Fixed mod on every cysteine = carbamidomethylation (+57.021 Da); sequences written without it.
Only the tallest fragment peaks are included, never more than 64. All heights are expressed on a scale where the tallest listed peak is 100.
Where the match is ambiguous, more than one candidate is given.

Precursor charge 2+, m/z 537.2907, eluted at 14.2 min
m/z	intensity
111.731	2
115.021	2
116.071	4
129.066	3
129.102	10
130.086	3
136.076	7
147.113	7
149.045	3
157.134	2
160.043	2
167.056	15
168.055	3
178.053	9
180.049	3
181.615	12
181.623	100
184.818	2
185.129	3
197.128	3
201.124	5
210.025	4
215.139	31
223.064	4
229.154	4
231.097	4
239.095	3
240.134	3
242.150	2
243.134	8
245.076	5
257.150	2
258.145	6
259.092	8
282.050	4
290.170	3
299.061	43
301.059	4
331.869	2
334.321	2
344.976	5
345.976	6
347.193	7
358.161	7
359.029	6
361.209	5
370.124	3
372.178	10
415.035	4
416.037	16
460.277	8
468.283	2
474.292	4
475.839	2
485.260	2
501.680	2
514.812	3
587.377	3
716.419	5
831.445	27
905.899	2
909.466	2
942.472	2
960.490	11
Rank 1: LEDELLAE(+14.02)K - 70%; alternatively LEDE(+14.02)LLAEK - 10%
Peaks accounted for for the leading candidate: 129.102 y1-H2O, 130.086 y1-NH3, 147.113 y1, 215.139 a2, 243.134 b2, 290.170 y2, 358.161 b3, 361.209 y3, 474.292 y4, 587.377 y5, 716.419 y6, 831.445 y7, 942.472 y8-H2O, 960.490 y8

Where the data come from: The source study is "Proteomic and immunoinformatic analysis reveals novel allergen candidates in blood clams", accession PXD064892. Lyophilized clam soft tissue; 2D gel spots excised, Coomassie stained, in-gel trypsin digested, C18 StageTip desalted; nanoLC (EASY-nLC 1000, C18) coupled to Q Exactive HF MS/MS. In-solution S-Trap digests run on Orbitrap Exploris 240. Cleavage enzyme: trypsin. Acquisition instrument: Orbitrap Exploris 240.